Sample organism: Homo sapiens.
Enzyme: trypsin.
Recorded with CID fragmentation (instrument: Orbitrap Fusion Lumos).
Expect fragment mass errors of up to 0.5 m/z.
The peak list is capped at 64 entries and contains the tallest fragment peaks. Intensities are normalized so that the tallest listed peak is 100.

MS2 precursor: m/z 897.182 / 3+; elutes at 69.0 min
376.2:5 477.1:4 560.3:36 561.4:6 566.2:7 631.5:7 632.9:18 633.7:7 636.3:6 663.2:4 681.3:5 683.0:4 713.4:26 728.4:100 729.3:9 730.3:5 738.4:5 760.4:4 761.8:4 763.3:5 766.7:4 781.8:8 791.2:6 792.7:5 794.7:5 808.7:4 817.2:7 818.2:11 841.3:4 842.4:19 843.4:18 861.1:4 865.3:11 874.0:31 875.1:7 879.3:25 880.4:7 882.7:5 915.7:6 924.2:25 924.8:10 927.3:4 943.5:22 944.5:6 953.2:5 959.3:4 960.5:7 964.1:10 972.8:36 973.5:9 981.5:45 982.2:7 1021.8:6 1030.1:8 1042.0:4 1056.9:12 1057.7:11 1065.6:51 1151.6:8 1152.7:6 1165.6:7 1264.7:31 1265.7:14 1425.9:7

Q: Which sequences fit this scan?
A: LPTSSK[TMT6plex]PPGAVPSNALTNPAPSK[TMT6plex]
Posterior probability: 0.99

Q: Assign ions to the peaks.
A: {"376.2": "y1", "560.3": "y3", "561.4": "y3 isotope", "631.5": "y4", "632.9": "b11 2+", "681.3": "b12 2+", "713.4": "y12 2+", "728.4": "y5", "729.3": "y5 isotope", "842.4": "y6", "865.3": "b16-H2O 2+ or b16-NH3 2+", "874.0": "b16 2+", "924.2": "y17 2+", "924.8": "b17 2+", "943.5": "y7", "944.5": "y7 isotope", "981.5": "b18 2+", "1030.1": "b19 2+", "1056.9": "b20-H2O 2+ or b20-NH3 2+", "1065.6": "b20 2+", "1165.6": "b10", "1264.7": "b11", "1265.7": "b11 isotope", "1425.9": "y12"}

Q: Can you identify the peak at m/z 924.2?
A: The ion y17 2+ accounts for m/z 924.2: the last 17 residues (PPGAVPSNALTNPAPSK), charge 2+.

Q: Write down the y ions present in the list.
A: y1, y3, y4, y5, y6, y7, y12 and y17.